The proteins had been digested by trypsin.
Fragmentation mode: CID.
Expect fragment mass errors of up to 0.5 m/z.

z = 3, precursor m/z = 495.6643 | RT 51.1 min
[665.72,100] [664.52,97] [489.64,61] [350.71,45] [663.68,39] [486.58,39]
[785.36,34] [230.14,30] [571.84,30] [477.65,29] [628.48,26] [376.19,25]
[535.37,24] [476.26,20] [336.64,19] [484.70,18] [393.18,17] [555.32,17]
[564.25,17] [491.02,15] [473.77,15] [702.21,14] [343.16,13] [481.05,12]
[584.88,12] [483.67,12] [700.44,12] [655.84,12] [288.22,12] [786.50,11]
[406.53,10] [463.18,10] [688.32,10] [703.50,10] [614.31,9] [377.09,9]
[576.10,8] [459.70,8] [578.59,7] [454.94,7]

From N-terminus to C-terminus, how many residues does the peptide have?
The peptide is 7 residues long.

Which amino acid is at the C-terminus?
K, that is, lysine.

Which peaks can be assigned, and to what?
y1 +K[TMT6plex]	376.19
y4 +PSQ	688.32
y5 +P	785.36
y5²⁺	393.18
y6²⁺ +K[TMT6plex]	571.84
b1 +[TMT6plex]-L	343.16
b2 +K[TMT6plex]	700.44
b2²⁺	350.71
b6²⁺	555.32
prec-H2O³⁺	489.64
y1 isotope	377.09
y5 isotope	786.50

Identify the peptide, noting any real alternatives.
[TMT6plex]-LK[TMT6plex]PPSQK[TMT6plex]
Est. probability: 95%

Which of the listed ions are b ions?
b1, b2 and b6.

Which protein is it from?
Leucine zipper putative tumor suppressor 1 (Lzts1, P60853, Mus musculus), residues 315 to 321.

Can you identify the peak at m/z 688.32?
The peak at m/z 688.32 comes from y4, that is, the last 4 residues (PSQK), charge 1+.